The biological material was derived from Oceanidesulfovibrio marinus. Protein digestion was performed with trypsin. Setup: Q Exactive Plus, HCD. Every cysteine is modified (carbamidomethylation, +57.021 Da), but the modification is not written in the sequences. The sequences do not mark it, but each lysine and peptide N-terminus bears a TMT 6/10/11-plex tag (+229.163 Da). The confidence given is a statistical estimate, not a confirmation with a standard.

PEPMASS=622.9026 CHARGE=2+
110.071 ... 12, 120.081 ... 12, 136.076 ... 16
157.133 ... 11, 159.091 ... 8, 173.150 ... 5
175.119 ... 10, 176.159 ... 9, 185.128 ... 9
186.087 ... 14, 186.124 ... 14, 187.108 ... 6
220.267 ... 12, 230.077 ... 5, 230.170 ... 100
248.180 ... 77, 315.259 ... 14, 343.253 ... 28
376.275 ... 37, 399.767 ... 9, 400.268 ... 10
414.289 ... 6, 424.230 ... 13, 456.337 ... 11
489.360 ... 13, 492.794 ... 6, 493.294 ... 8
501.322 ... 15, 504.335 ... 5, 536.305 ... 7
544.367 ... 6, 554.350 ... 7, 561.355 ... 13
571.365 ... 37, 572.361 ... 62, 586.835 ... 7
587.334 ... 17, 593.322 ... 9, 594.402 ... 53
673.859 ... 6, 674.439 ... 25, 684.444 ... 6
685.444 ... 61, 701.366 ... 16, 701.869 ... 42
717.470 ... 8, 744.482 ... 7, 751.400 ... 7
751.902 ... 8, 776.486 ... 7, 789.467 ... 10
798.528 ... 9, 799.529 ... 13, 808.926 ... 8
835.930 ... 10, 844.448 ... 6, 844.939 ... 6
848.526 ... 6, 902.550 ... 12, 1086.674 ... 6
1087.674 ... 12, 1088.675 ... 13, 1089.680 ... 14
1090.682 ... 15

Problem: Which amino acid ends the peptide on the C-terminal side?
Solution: Lysine, i.e. K.

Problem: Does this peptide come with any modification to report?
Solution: No modification to report.

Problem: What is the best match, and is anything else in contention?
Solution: LLDLGQK [99%]

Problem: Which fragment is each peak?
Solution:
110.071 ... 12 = ?, 120.081 ... 12 = ?, 136.076 ... 16 = ?
157.133 ... 11 = ?, 159.091 ... 8 = ?, 173.150 ... 5 = ?
175.119 ... 10 = ?, 176.159 ... 9 = ?, 185.128 ... 9 = ?
186.087 ... 14 = ?, 186.124 ... 14 = ?, 187.108 ... 6 = ?
220.267 ... 12 = ?, 230.077 ... 5 = ?, 230.170 ... 100 = whole tag
248.180 ... 77 = ?, 315.259 ... 14 = a1, 343.253 ... 28 = b1
376.275 ... 37 = y1, 399.767 ... 9 = ?, 400.268 ... 10 = ?
414.289 ... 6 = ?, 424.230 ... 13 = ?, 456.337 ... 11 = b2
489.360 ... 13 = ?, 492.794 ... 6 = ?, 493.294 ... 8 = ?
501.322 ... 15 = ?, 504.335 ... 5 = y2, 536.305 ... 7 = ?
544.367 ... 6 = ?, 554.350 ... 7 = ?, 561.355 ... 13 = y3
571.365 ... 37 = b3, 572.361 ... 62 = ?, 586.835 ... 7 = ?
587.334 ... 17 = ?, 593.322 ... 9 = ?, 594.402 ... 53 = ?
673.859 ... 6 = ?, 674.439 ... 25 = y4, 684.444 ... 6 = b4
685.444 ... 61 = ?, 701.366 ... 16 = ?, 701.869 ... 42 = ?
717.470 ... 8 = ?, 744.482 ... 7 = ?, 751.400 ... 7 = ?
751.902 ... 8 = ?, 776.486 ... 7 = ?, 789.467 ... 10 = y5
798.528 ... 9 = ?, 799.529 ... 13 = ?, 808.926 ... 8 = ?
835.930 ... 10 = ?, 844.448 ... 6 = ?, 844.939 ... 6 = ?
848.526 ... 6 = ?, 902.550 ... 12 = y6, 1086.674 ... 6 = ?
1087.674 ... 12 = ?, 1088.675 ... 13 = ?, 1089.680 ... 14 = ?
1090.682 ... 15 = ?

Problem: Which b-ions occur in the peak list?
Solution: b1, b2, b3 and b4.